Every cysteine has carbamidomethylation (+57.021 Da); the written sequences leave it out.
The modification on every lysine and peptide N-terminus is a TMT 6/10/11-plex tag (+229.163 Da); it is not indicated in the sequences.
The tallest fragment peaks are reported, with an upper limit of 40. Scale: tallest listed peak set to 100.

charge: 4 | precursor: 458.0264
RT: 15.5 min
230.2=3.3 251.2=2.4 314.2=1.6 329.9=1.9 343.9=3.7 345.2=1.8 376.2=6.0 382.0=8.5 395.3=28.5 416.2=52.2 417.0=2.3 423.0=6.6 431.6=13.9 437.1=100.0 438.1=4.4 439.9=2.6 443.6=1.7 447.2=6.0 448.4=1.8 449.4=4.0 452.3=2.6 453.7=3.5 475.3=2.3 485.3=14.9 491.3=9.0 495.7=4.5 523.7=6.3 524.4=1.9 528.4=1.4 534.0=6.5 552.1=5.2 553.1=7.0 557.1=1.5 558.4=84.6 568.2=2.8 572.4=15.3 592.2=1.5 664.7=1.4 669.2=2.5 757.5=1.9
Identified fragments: b2 2+ at 251.2, y6 3+ at 382.0, b6-H2O 2+ at 431.6, y4 2+ at 475.3, b9 3+ at 485.3, y2 at 491.3, b3 at 558.4, y6 2+ at 572.4
Likeliest peptide: DRGQPPKTDK - 0.99
Modifications: only the fixed ones; Molecular formula: C71[13C]12H140N19[15N]3O23; Error: -0.6 ppm; Matched intensity: 35%; Protein's organism: Mus musculus; Stretches of unproven order: D1-R2, K7-T8

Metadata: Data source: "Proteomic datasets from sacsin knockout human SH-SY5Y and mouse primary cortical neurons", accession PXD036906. Organism(s): Mus musculus. The enzyme used for digestion was trypsin. Acquired with CID fragmentation. Expect fragment mass errors of up to 0.5 m/z.